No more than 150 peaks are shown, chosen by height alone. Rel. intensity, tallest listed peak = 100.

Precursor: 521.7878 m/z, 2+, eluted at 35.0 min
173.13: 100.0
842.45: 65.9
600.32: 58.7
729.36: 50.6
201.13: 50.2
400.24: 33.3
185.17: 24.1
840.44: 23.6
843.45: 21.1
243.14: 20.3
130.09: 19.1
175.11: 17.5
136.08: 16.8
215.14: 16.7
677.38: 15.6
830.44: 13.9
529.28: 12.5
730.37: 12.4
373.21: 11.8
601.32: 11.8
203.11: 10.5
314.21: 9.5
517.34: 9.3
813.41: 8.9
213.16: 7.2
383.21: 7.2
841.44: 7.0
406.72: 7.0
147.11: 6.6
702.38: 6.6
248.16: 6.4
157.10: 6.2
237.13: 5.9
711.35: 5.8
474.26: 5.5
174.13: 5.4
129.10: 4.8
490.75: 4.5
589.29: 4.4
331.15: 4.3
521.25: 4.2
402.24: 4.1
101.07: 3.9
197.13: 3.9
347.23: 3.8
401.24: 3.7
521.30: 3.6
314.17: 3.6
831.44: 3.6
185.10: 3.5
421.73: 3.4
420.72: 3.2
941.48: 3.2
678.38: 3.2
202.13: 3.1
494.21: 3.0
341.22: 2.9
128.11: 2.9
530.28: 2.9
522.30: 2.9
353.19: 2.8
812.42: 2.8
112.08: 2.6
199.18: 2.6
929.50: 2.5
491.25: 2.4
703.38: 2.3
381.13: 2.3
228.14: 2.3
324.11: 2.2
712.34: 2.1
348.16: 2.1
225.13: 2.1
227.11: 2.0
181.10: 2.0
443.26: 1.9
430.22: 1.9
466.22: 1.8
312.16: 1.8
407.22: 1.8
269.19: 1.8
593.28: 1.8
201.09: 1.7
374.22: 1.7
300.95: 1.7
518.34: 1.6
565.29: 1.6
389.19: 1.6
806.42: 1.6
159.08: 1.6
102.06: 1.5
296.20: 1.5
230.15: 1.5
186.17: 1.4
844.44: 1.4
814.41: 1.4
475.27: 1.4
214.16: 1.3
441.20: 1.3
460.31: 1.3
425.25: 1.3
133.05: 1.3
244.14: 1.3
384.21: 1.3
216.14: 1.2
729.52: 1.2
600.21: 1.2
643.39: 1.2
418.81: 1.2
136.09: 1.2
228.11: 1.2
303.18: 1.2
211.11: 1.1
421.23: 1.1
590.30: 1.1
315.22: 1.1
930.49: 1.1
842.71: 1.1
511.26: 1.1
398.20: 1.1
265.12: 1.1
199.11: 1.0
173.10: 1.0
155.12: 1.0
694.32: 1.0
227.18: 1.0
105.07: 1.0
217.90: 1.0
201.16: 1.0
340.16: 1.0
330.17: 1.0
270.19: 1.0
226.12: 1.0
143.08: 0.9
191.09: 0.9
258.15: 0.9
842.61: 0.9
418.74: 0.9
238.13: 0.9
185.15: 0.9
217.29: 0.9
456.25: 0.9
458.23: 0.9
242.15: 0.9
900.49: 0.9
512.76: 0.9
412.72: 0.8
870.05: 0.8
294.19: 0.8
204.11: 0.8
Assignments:
101.07: imm(Q)
102.06: imm(E)
173.10: int(EA-CO)
173.13: a2
174.13: a2 iso1
199.11: int(EP-CO)
199.18: int(IL-CO)
201.09: int(EA)
201.13: b2
202.13: b2 iso1
215.14: int(LE-CO)
216.14: int(LE-CO) iso1
225.13: int(LE-H2O)
226.12: int(PQ)
227.11: int(EP)
227.18: int(IL)
243.14: int(LE)
244.14: int(LE) iso1
296.20: b3-H2O
303.18: y2
314.17: int(LEA)
314.21: b3
315.22: b3 iso1
383.21: y3-NH3
400.24: y3
401.24: y3 iso1
412.72: y7-H2O++
421.73: y7++
425.25: b4-H2O
443.26: b4
511.26: y4-H2O
529.28: y4
530.28: y4 iso1
600.32: y5
601.32: y5 iso1
711.35: y6-H2O
712.34: y6-NH3
729.36: y6
730.37: y6 iso1
842.45: y7
843.45: y7 iso1
Peptide candidates:
* SILEAEPQR | near certain
Mods: none
Molecular formula: C44H75N13O16
Calculated monoisotopic mass: 1041.5455 Da
Matched intensity: 57%
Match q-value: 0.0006
From protein: tRNA (Adenine(22)-N(1))-methyltransferase (trmK, A0A1D2KNF6)
Residues: 104-112
Organism: Brochothrix thermosphacta
Neutral mass: 1041.561 Da
Probably mixed in: IVQIDTPEK/2 at m/z 521.80, with y1 147.11, b2 213.16, b3 341.22, y3 373.21, y4 474.26, y5 589.29, y6 702.38, y7 830.44, y8 929.50

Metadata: Experimental condition: material: bacterial cells; medium: meat simulation medium; time: exponential growth phase. Enzymatic digestion was performed using trypsin. Acquired on Q Exactive HF-X with HCD.